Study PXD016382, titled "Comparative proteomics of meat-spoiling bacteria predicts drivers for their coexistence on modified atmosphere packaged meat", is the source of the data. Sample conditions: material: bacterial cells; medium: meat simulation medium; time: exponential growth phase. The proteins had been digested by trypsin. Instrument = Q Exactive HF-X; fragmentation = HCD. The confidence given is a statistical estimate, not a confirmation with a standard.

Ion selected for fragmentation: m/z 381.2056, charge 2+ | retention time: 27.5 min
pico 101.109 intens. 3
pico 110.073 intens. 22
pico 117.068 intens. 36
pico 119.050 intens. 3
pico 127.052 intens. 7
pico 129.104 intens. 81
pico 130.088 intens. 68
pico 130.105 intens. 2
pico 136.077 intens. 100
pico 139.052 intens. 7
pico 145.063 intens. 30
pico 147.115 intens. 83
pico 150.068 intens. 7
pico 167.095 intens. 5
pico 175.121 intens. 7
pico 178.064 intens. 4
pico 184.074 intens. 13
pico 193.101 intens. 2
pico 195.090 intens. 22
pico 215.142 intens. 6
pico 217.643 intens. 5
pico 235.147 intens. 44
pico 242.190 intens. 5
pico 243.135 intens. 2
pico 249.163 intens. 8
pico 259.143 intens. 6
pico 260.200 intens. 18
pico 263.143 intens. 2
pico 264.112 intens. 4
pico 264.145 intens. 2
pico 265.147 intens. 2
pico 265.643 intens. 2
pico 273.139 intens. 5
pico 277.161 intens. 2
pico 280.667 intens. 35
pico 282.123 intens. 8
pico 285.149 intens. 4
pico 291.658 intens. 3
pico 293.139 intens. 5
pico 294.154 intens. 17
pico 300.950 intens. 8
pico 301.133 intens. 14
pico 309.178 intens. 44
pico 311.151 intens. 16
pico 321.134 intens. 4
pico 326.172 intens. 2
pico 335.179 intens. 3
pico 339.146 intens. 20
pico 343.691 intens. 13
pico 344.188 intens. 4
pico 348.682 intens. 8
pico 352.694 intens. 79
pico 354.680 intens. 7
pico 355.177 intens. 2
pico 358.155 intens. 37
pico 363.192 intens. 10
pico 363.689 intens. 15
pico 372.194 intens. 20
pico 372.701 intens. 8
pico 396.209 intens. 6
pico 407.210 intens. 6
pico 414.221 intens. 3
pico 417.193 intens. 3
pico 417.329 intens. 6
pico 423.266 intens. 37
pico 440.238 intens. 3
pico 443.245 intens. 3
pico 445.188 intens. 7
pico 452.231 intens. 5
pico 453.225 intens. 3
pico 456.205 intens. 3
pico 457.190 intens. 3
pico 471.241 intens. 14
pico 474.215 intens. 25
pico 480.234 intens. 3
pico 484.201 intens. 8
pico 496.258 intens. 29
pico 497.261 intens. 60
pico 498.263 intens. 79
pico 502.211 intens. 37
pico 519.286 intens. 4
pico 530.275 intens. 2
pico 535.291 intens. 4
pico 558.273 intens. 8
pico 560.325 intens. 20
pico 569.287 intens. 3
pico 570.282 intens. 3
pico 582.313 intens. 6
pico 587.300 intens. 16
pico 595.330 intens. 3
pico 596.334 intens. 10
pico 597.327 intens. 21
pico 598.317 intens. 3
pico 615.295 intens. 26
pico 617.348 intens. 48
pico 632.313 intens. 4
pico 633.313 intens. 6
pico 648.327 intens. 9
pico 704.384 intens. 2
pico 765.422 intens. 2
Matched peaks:
- y1 +K, 147.115
- y2 +L, 260.200
- y3 +Y, 423.266
- y4 +H, 560.325
- y4++, 280.667
- y5 +G, 617.348
- y5++, 309.178
- y6 +S, 704.384
- y6++, 352.694
- b2 +GS, 145.063
- b4 +GH, 339.146
- b5 +Y, 502.211
- b6 +L, 615.295
- y1-H2O, 129.104
- y1-NH3, 130.088
- y2-H2O, 242.190
- y6-H2O++, 343.691
- b2-H2O, 127.052
- b3-H2O, 184.074
- b4-H2O, 321.134
- b5-H2O, 484.201
- a2, 117.068
- a4, 311.151
- a5, 474.215
- a6, 587.300
- internal GH-CO, 167.095
- internal GH, 195.090
- internal SGH-H2O, 264.112
- internal HY-CO, 273.139
- internal SGH, 282.123
- internal HY, 301.133
- internal GHY, 358.155
- internal HYL, 414.221
- internal SGHY, 445.188
- internal GHYL, 471.241
- immonium K, 101.109
- immonium H, 110.073
- immonium Y, 136.077
- y1-H2O isotope, 130.105
Candidate peptides:
  GSGHYLK - very strong
Modifications: none
Error: +12.9 ppm
Share of listed intensity explained: 66%
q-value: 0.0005
Precursor neutral mass: 760.397 Da
Order taken from the database: none